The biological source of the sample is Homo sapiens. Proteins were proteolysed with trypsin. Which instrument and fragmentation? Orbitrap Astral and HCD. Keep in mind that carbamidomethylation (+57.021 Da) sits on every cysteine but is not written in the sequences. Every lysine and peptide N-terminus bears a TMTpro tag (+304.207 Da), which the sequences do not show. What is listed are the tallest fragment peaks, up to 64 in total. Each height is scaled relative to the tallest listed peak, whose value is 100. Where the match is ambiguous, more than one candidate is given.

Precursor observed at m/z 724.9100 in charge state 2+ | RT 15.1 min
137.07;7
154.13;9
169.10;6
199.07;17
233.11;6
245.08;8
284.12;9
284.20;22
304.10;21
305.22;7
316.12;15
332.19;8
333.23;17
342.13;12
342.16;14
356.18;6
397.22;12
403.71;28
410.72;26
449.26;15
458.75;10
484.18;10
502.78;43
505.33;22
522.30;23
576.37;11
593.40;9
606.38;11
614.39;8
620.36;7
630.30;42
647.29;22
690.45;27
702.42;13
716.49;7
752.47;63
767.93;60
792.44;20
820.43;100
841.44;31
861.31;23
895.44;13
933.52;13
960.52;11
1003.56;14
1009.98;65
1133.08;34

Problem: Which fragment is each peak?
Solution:
ion	m/z
y2 +DV	233.11
b2 +SL	505.33
b3 +A	576.37
b5 +DE	820.43
b6 +L	933.52
a5	792.44

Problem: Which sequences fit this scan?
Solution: SLADELALVDV 0.99